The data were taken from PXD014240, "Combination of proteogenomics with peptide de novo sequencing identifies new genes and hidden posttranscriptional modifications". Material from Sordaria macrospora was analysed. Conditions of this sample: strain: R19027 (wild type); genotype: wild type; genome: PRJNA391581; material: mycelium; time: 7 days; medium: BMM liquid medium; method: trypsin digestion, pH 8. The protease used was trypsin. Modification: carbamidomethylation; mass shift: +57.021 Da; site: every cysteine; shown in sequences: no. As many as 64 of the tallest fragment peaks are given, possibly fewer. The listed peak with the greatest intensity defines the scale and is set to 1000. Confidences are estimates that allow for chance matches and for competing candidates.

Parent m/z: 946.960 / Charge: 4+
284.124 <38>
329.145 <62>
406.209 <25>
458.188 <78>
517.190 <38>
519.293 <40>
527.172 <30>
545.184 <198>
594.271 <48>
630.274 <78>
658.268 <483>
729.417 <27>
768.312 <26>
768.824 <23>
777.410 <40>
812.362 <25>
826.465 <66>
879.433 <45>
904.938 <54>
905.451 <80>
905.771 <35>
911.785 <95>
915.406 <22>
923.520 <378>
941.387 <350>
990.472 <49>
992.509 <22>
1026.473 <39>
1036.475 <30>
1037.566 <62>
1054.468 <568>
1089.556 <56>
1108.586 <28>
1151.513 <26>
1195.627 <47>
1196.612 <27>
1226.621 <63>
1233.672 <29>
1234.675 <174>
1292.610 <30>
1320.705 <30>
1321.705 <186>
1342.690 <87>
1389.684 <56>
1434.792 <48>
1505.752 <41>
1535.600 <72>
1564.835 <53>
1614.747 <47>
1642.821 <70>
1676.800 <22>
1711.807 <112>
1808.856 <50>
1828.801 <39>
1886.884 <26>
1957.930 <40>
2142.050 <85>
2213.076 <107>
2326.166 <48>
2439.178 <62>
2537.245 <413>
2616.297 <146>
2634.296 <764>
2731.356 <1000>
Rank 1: (ac)-M(ox)MSHIPGEIPPPNLAALAEDHYFSANPPPKDLEK, about even, 60%; alternatively (ac)-MM(ox)SHIPGEIPPPNLAALAEDHYFSANPPPKDLEK, about even, 40%
The peaks do not settle the modification site.
From protein: Phosphopantothenate-cysteine ligase (SMACR_05243, A0A8S8ZTD0); Protein positions: 1-34; Taxon: Sordaria macrospora
Marked peaks (top candidate): y6 (729.417), y7 (826.465), y8 (923.520), y9 (1037.566), y9(2+) (519.293), y10 (1108.586), y11 (1195.627), y12 (1342.690), y13 (1505.752), y14 (1642.821), y15(2+) (879.433), y16 (1886.884), y17 (1957.930), y19 (2142.050), y20 (2213.076), y21 (2326.166), y23 (2537.245), y24 (2634.296), y25 (2731.356), b4 (545.184), b5 (658.268), b8 (941.387), b9 (1054.468), b10 (1151.513), y24-18 (2616.297), b4-18 (527.172), b5-64 (594.271), b9-64 (990.472), b9-18 (1036.475), b17-18(2+) (905.451), a4 (517.190), a5 (630.274), a9 (1026.473), int(PGE) (284.124), int(PPPN) (406.209)
Looks chimeric with: NDVEISPETFSTIITPK, 2+, precursor 945.99. Ions: b3 (329.145), b4 (458.188), y11 (1233.672), y12 (1320.705)